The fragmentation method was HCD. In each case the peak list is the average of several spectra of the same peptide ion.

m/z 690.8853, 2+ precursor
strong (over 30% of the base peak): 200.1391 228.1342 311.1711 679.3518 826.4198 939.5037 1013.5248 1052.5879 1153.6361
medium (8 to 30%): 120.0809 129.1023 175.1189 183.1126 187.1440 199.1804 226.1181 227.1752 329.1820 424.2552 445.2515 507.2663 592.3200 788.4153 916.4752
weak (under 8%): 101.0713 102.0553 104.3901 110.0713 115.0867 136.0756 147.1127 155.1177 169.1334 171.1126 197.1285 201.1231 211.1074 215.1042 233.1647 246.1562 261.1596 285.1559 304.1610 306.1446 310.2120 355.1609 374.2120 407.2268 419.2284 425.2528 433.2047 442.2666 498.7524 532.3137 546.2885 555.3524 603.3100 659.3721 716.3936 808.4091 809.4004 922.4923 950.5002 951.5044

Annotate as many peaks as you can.
101.0713: immonium Q, 120.0809: immonium F, 175.1189: y1, 199.1804: internal-LL-CO, 200.1391: a2, 211.1074: b2-NH3, 227.1752: internal-LL, 228.1342: b2, 233.1647: internal-LF-CO, 246.1562: y2, 261.1596: internal-LF, 306.1446: internal-SFA, 311.1711: b3-H2O, 329.1820: b3, 374.2120: y3, 424.2552: b4-H2O, 425.2528: b4-H2O M+1, 442.2666: b4, 445.2515: y4, 555.3524: b5, 592.3200: y5, 679.3518: y6, 808.4091: y7-H2O, 809.4004: y7-NH3, 826.4198: y7, 939.5037: y8, 1052.5879: y9, 1153.6361: y10

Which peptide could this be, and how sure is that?
NLTLLFSFAQAR
Est. probability: 99%

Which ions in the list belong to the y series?
y1, y2, y3, y4, y5, y6, y7, y8, y9 and y10.